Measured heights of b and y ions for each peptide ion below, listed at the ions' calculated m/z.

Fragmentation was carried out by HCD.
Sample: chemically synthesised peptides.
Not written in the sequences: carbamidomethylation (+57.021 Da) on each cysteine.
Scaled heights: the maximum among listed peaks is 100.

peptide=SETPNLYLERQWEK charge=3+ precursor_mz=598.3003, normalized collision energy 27
[147.113,14.2] (y1);[217.082,52.3] (b2);
[276.155,2.5] (y2);[318.130,15.0] (b3);
[494.764,3.3] (y7²⁺);[632.838,4.7] (y9²⁺);
[689.859,12.1] (y10²⁺);[738.386,100.0] (y11²⁺);
[746.394,4.4] (y5);[788.910,73.6] (y12²⁺);
[988.521,3.5] (y7);[1151.584,3.9] (y8)

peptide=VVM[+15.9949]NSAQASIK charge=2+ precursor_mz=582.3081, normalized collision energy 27
[147.113,9.9] (y1);[199.144,50.6] (b2);
[260.197,5.8] (y2);[346.180,30.3] (b3);
[347.229,11.9] (y3);[418.266,11.9] (y4);
[460.222,3.3] (b4);[483.240,100.0] (y9²⁺);
[532.774,45.9] (y10²⁺);[546.325,9.2] (y5);
[547.254,5.0] (b5);[617.362,20.6] (y6);
[704.394,18.4] (y7);[746.350,1.4] (b7);
[817.387,1.7] (b8);[818.437,43.0] (y8);
[904.419,0.7] (b9);[965.472,51.7] (y9);
[1017.503,0.3] (b10);[1064.541,2.0] (y10)

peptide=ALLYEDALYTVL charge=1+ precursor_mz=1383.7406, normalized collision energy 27
[298.213,11.7] (b3);[461.276,7.5] (b4);
[590.318,10.6] (b5);[705.345,30.1] (b6);
[776.383,100.0] (b7);[889.467,56.0] (b8);
[1052.530,15.7] (b9)

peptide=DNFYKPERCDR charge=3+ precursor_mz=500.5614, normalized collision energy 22
[175.119,26.6] (y1);[230.077,45.8] (b2);
[303.642,4.8] (y4²⁺);[377.146,14.3] (b3);
[416.690,58.4] (y6²⁺);[480.738,27.0] (y7²⁺);
[525.754,1.7] (b8²⁺);[540.209,3.9] (b4);
[562.269,100.0] (y8²⁺);[605.769,1.8] (b9²⁺);
[606.278,1.7] (y4);[635.803,92.8] (y9²⁺);
[663.283,47.1] (b10²⁺);[668.304,5.6] (b5)

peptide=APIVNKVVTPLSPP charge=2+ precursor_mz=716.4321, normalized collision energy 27
[116.071,8.9] (y1);[169.097,1.9] (b2);
[213.123,100.0] (y2);[282.181,2.2] (b3);
[300.155,10.2] (y3);[381.250,2.4] (b4);
[510.292,5.9] (y5);[610.374,2.4] (b12²⁺);
[658.900,4.2] (b13²⁺);[722.456,3.7] (b7);
[821.524,5.6] (b8);[922.572,9.6] (b9);
[1132.709,5.7] (b11);[1219.741,32.8] (b12)

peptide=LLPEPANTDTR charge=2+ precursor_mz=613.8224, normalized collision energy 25
[227.175,5.3] (b2);[276.167,5.2] (y2);
[324.228,0.2] (b3);[387.691,11.7] (y7²⁺);
[391.194,0.1] (y3);[452.212,0.7] (y8²⁺);
[453.271,0.9] (b4);[492.241,0.9] (y4);
[500.738,100.0] (y9²⁺);[557.280,2.6] (y10²⁺);
[606.284,0.7] (y5);[677.321,0.4] (y6);
[774.374,26.5] (y7);[903.417,1.4] (y8);
[951.478,0.1] (b9);[1000.469,18.1] (y9)

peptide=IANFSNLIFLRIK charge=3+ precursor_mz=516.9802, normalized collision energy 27
[147.113,3.5] (y1);[185.128,22.9] (b2);
[260.197,1.5] (y2);[299.171,4.1] (b3);
[338.729,1.7] (y5²⁺);[395.271,1.1] (y6²⁺);
[416.298,4.8] (y3);[451.813,1.1] (y7²⁺);
[508.834,3.1] (y8²⁺);[529.382,5.5] (y4);
[552.350,12.3] (y9²⁺);[625.885,20.6] (y10²⁺);
[647.315,4.6] (b6);[676.450,30.2] (y5);
[682.906,100.0] (y11²⁺);[718.425,99.7] (y12²⁺);
[760.399,4.1] (b7);[789.535,13.5] (y6);
[902.619,3.0] (y7);[1016.661,3.3] (y8);
[1103.693,5.8] (y9)

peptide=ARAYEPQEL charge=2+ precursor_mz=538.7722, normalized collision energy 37
[132.102,17.3] (y1);[228.146,5.0] (b2);
[261.145,1.7] (y2);[296.148,2.1] (b5²⁺);
[299.183,4.2] (b3);[344.674,2.6] (b6²⁺);
[462.246,18.3] (b4);[473.225,1.1] (b8²⁺);
[486.256,3.1] (y4);[591.289,100.0] (b5);
[688.341,8.6] (b6);[816.400,27.1] (b7);
[945.442,7.4] (b8)

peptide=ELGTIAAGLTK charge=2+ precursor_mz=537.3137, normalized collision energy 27
[147.113,10.7] (y1);[243.134,19.2] (b2);
[248.160,11.9] (y2);[300.155,2.6] (b3);
[361.245,1.9] (y3);[387.740,2.9] (y8²⁺);
[401.203,4.9] (b4);[416.250,2.5] (y9²⁺);
[418.266,16.7] (y4);[489.303,28.2] (y5);
[514.287,2.0] (b5);[560.340,100.0] (y6);
[585.324,1.8] (b6);[673.424,46.8] (y7);
[774.472,7.6] (y8);[831.493,64.3] (y9)

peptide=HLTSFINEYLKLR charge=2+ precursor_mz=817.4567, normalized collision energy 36
[175.119,14.6] (y1);[251.150,100.0] (b2);
[288.203,2.3] (y2);[352.198,3.3] (b3);
[416.298,2.9] (y3);[439.230,2.8] (b4);
[529.382,2.5] (y4);[586.298,1.8] (b5);
[692.445,10.8] (y5);[699.382,2.5] (b6);
[821.488,5.5] (y6);[935.531,19.7] (y7);
[1048.615,15.3] (y8);[1195.683,12.0] (y9);
[1282.715,20.5] (y10);[1383.763,64.2] (y11);
[1496.847,14.2] (y12)